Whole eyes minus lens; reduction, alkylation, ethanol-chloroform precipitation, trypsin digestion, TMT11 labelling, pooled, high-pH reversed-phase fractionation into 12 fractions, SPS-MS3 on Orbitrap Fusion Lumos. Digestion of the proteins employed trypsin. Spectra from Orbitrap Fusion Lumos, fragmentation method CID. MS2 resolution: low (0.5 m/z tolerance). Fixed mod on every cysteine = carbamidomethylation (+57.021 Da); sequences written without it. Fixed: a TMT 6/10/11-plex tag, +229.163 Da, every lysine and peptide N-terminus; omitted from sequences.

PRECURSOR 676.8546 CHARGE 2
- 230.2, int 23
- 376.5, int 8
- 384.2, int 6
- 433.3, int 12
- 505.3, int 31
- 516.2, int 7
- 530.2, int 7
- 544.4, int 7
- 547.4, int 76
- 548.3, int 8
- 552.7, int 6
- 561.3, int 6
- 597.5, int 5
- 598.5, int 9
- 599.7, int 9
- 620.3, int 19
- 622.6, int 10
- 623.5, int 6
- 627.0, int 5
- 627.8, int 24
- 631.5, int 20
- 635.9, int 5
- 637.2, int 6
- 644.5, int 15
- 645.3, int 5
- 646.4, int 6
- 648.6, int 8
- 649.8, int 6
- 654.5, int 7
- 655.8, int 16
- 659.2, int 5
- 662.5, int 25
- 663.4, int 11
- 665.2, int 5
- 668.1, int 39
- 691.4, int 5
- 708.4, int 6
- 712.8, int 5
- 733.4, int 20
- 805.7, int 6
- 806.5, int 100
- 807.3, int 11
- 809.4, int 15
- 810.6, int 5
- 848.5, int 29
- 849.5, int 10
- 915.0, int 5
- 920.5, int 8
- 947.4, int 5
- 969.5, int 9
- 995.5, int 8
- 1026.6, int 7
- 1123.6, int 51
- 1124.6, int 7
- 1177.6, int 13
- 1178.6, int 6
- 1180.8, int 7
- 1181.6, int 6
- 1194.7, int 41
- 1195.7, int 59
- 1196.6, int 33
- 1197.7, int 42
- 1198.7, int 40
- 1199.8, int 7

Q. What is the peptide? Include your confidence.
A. PGCFDNGK (0.99)

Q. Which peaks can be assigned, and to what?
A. y_1 = 376.5, b_2 = 384.2, y_2 = 433.3, a_3 = 516.2, b_3 = 544.4, y_3 = 547.4, y_3 iso1 = 548.3, y_4-H2O = 644.5, y_4 = 662.5, y_4 iso1 = 663.4, prec-H2O++ = 668.1, b_4 = 691.4, b_5 = 806.5, b_5 iso1 = 807.3, y_5 = 809.4, y_5 iso1 = 810.6, b_6 = 920.5, y_6 = 969.5, y_7 = 1026.6

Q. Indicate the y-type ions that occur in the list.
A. y1, y2, y3, y4, y5, y6 and y7.

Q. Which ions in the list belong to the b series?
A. b2, b3, b4, b5 and b6.